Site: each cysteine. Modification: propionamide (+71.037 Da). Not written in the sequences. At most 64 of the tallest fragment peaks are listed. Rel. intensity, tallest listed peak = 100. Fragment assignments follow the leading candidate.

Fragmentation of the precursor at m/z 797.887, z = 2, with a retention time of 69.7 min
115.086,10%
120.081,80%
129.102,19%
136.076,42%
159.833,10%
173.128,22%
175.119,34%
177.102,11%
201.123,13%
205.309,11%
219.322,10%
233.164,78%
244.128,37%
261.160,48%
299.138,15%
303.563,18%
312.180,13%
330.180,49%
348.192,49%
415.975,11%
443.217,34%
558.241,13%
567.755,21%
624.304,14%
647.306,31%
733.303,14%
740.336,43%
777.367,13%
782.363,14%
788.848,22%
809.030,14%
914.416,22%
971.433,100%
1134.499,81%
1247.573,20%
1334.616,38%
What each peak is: Imm-F at 120.081, Imm-Y at 136.076, internal LS-CO at 173.128, y1 at 175.119, internal LS at 201.123, a2 at 233.164, b2 at 261.160, y2 at 312.180, b3-H2O at 330.180, b3 at 348.192, y3 at 443.217, y4 at 558.241, y9++ at 567.755, y10++ at 624.304, y6-NH3 at 782.363, y7 at 914.416, y8 at 971.433, y9 at 1134.499, y10 at 1247.573, y11 at 1334.616
Proposed sequence: FLSLYGDQIDMHR - secure
Modifications: none
Formula: C71H107N19O21S
Monoisotopic mass: 1593.7610 Da
Matched intensity: 73%
Bond coverage: 9 of 12
From protein: Isochorismatase domain-containing protein 1 (ISOC1, A6QLY4)
Species: Bos taurus
Precursor neutral mass: 1593.759 Da
Residues the ladder does not order: F1-L2, D7-I9

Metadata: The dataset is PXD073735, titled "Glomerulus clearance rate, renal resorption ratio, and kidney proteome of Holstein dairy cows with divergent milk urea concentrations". Sample origin: Bos taurus. Recorded for this sample: strain: German Holstein; material: kidney cortex and medulla; medium: total mixed ration, 15% crude protein. Proteins were cut into peptides with trypsin. The data come from Q Exactive HF.